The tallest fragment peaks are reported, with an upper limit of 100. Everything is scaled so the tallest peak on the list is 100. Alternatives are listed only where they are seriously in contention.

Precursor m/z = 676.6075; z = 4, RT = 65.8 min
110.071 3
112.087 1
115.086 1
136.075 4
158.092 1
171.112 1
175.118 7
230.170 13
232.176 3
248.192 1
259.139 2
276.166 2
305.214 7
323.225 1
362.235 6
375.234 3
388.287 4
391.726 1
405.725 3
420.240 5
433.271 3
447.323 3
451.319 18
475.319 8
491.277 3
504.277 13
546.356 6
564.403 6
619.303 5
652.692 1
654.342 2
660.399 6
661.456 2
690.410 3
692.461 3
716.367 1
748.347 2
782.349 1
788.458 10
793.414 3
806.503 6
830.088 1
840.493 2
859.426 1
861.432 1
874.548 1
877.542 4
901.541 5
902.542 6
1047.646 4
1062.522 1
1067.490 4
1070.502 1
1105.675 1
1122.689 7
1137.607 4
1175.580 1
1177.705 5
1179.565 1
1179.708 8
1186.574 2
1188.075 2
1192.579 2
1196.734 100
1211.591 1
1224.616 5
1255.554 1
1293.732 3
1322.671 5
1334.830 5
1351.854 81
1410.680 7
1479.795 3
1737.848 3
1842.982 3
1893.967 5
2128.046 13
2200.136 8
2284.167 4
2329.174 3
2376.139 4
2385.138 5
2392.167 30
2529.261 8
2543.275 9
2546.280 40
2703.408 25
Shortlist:
* (+304.21)-DAYRPTTDADK(+304.21)IEDEVTR (99%)
PTMs: a TMTpro tag on the N-terminus and a TMTpro tag on K11
Formula: C103[13C]14H189N27[15N]4O41
Mass error: +0.0 ppm
Share of listed intensity explained: 21%
Backbone bonds with an ion: 13 of 17
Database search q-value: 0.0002
From protein: Microtubule-actin cross-linking factor 1, isoforms 6/7 (Macf1, Q69ZZ9)
Protein positions: 3028-3045
Species: Mus musculus
Annotated peaks: [(112.087, "R-NH3 immonium"), (136.075, "Y immonium"), (158.092, "y1-NH3"), (175.118, "y1"), (259.139, "y2-NH3"), (276.166, "y2"), (305.214, "tag ion"), (375.234, "y3"), (405.725, "b4++"), (420.240, "b1"), (491.277, "b2"), (504.277, "y4"), (619.303, "y5"), (652.692, "b12+++"), (654.342, "b3"), (748.347, "y6"), (793.414, "b4-NH3"), (861.432, "y7"), (1224.616, "b8"), (1293.732, "y8"), (1410.680, "b10"), (1479.795, "y10"), (1842.982, "b11"), (1893.967, "y14"), (2200.136, "b14"), (2284.167, "y17"), (2329.174, "b15"), (2703.408, "parent")]
Apparently also in the isolation window: (+304.21)-GLANQLK(+304.21) [z=2] - y1 451.319, b2 475.319, b3 546.356, y2 564.403, b4 660.399, y3 692.461, b5 788.458, y4 806.503, y5 877.542, b6 901.541

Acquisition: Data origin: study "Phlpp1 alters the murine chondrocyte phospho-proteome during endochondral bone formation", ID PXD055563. Origin (species): Mus musculus. The sample: material: chondrocytes; extract: total protein (unenriched); fraction: 02. The digestion used trypsin. The experiment used Orbitrap Fusion Lumos as its mass spectrometer.